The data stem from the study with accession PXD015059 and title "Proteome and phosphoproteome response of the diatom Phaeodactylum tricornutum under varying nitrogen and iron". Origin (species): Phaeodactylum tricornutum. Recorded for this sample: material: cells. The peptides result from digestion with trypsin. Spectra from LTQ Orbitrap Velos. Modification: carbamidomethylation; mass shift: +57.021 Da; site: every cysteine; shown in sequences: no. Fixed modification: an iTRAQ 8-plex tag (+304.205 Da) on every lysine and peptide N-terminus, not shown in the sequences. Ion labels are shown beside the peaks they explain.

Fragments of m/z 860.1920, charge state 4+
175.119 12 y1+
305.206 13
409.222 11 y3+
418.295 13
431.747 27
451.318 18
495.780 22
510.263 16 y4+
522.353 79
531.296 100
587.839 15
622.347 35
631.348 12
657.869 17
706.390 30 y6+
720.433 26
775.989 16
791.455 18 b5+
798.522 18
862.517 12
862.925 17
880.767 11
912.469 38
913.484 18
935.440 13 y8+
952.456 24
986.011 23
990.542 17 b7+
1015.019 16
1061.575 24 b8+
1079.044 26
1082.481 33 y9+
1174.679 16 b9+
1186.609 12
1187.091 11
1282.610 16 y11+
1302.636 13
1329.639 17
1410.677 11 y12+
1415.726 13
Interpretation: TGLSQAQALSAYLGGSAFQTVM[Oxidation]DNPVTAYR
ID confidence: 0.90
Other candidates: none close
Mods: oxidation on M22
Molecular formula: C143[13C]7H237N40[15N]O49S
Mass error: +4.3 ppm
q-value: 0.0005
Source protein: Mitochondrial carrier (PTTT1_LOCUS53234, A0A8J9X8P5)
Precursor neutral mass: 3436.739 Da
Stretches of unproven order: T1-Q5, A6-Q7, S10-F18, T20-V21, D23-N24, P25-V26, A28-Y29